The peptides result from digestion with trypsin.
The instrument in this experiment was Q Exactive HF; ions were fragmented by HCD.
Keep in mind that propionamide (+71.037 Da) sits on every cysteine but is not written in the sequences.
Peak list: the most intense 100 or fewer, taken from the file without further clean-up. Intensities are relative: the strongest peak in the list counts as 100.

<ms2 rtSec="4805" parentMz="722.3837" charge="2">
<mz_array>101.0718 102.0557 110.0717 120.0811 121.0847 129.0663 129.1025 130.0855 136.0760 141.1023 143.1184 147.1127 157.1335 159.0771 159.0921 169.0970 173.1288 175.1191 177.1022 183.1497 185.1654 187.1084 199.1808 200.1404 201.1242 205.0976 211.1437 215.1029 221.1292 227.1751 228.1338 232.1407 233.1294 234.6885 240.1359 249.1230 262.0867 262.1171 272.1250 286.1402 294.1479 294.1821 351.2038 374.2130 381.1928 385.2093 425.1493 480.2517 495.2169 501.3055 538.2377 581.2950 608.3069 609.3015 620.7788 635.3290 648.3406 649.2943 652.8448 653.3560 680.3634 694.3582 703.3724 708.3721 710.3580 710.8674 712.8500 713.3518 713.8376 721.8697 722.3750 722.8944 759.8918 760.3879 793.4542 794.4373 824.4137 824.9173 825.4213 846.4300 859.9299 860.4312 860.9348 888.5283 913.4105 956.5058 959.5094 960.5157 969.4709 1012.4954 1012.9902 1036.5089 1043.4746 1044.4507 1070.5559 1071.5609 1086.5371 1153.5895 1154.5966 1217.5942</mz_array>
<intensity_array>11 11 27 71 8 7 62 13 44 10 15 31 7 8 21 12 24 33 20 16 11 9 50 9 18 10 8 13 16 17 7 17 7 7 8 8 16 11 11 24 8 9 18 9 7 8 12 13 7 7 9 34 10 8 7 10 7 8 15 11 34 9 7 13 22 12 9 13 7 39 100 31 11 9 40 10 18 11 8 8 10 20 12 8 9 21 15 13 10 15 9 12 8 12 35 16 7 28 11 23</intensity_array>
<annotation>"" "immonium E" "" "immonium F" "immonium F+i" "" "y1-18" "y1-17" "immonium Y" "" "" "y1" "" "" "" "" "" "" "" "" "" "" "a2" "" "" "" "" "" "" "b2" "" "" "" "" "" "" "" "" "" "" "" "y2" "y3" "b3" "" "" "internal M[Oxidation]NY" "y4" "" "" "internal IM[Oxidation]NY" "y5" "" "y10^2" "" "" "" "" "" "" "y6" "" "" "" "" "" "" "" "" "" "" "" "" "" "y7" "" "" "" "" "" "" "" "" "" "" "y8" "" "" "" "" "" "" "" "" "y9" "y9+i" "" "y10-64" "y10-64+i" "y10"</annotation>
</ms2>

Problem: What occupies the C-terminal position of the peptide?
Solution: The residue is lysine (K).

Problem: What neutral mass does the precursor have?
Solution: Neutral mass = 2 × (m/z − 1.00728) = 1442.753 Da.

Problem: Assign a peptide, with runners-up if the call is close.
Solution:
#1 LIM[Oxidation]NYLVTEGFK (confident)

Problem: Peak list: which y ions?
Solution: y1, y2, y3, y4, y5, y6, y7, y8, y9 and y10.